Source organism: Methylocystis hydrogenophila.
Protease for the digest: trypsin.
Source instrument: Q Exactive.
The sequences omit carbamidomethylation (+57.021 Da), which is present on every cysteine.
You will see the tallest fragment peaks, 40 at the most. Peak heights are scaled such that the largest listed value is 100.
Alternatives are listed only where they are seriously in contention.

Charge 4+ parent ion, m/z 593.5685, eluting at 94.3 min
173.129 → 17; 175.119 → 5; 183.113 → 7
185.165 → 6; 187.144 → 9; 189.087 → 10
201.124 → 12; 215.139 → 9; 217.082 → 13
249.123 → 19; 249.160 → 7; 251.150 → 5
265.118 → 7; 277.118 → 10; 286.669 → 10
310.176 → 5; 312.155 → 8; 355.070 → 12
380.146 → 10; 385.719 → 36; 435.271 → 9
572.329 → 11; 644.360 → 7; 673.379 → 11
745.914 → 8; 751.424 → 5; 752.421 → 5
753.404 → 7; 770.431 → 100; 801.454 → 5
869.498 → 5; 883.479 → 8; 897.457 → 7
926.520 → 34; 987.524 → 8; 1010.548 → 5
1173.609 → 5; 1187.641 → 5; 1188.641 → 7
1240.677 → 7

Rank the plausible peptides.
ISEYIFQHLNSIGVPTHFIR - almost certain

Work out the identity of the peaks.
y6 at 770.431, y6++ at 385.719, y8 at 926.520, a2 at 173.129, internal-SE at 217.082, b2 at 201.124, y4 at 572.329, y5 at 673.379, internal-SEY at 380.146, internal-SE-CO at 189.087, y4++ at 286.669, y3 at 435.271, b3-H2O at 312.155, y13++ at 745.914, y15++ at 883.479, b2-H2O at 183.113, y11 at 1240.677, y1 at 175.119, y6-H2O at 752.421, internal-HL at 251.150, y7 at 869.498

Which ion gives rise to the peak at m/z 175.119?
m/z 175.119 = y1; the last residue (R), charge 1+.

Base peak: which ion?
The peak at m/z 770.431 is y6: the last 6 residues (PTHFIR), charge 1+.

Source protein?
Phosphoribosylaminoimidazole-succinocarboxamide synthase (purC, A0A3G8M972, Methylocystis rosea), residues 63 to 82.

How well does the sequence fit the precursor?
Calculated m/z: 593.5694; error: -1.5 ppm.